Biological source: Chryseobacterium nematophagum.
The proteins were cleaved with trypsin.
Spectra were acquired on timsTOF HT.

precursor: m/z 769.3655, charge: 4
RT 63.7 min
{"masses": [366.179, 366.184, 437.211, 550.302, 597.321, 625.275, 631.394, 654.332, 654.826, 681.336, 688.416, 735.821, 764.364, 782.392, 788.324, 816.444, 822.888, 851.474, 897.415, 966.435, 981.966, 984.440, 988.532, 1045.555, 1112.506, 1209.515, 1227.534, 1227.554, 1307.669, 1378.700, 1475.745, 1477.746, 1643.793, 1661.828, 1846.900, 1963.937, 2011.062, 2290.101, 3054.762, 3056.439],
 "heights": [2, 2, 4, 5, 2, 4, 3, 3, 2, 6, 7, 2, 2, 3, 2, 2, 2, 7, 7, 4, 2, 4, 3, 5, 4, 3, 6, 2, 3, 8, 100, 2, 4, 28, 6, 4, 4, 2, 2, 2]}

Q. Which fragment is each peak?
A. 631.394: y5; 688.416: y6 +G; 851.474: y7 +Y; 988.532: y8 +H; 1045.555: y9 +G; 1307.669: y11 +DF; 654.332: y11 2+; 1378.700: y12 +A; 1475.745: y13 +P; 1661.828: y14 +W; 981.966: y16 2+ +DW; 366.179: b3 +DLH; 437.211: b4 +A; 550.302: b5 +L; 681.336: b6 +M; 782.392: b7 +T; 897.415: b8 +D; 984.440: b9 +S; 1112.506: b10 +Q; 1227.534: b11 +D; 1643.793: y14-H2O; 822.888: y14-NH3 2+; 764.364: b7-H2O; 966.435: b9-H2O; 1209.515: b11-H2O; 625.275: internal-PADFGH

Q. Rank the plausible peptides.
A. DLHALMTDSQDWWPADFGHYGPLFVR
Estimated probability: 99%

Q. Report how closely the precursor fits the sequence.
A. Referenced to the computed m/z of 769.3618, the error is +4.8 ppm.

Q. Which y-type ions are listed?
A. y5, y6, y7, y8, y9, y11, y12, y13, y14 and y16.

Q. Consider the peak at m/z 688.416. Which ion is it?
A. Ion y6 is the peak at m/z 688.416: the last 6 residues (GPLFVR), charge 1+.